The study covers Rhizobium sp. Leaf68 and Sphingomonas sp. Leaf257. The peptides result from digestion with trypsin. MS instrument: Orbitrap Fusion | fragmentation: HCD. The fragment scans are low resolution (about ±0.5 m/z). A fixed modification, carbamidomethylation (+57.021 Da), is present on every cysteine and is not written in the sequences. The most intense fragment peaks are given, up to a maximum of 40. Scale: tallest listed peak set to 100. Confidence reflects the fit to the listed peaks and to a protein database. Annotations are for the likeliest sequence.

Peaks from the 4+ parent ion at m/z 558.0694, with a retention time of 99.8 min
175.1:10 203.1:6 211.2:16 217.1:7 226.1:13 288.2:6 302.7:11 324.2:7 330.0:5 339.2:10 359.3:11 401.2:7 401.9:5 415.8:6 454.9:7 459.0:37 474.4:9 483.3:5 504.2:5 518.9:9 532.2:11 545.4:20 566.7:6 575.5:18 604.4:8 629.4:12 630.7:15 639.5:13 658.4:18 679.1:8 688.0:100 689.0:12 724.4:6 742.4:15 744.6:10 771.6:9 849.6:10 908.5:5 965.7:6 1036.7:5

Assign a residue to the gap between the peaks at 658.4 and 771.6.
The residue mass of leucine or isoleucine (L/I) is 113.1, which matches the gap of 113.2.

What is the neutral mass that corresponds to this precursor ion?
Applying (m/z − 1.00728) × 4 yields 2228.248 Da.

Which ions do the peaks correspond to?
y5 at 474.4; y6 +A at 545.4; y7 +I at 658.4; y7++ at 330.0; y8 +L at 771.6; y9 +H at 908.5; y9++ at 454.9; y10 +G at 965.7; y10++ at 483.3; y11 +A at 1036.7; y11++ at 518.9; y12++ +L at 575.5; y13++ +Q at 639.5; y14++ +P at 688.0; y14+++ at 459.0; y15++ +I at 744.6; y17++ +PL at 849.6; b2 +MA at 203.1; b5 +SEI at 532.2; b6 +P at 629.4; b7 +L at 742.4; b4-H2O at 401.2; b7-H2O at 724.4; a5 at 504.2; y1 or a2 at 175.1

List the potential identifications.
MASEIPLIPQLAGHLIAGGGKR - 99%

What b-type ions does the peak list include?
b2, b5, b6 and b7.

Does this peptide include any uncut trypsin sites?
Count: 1. Location: after K21.

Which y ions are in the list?
y5, y6, y7, y8, y9, y10, y11, y12, y13, y14, y15 and y17.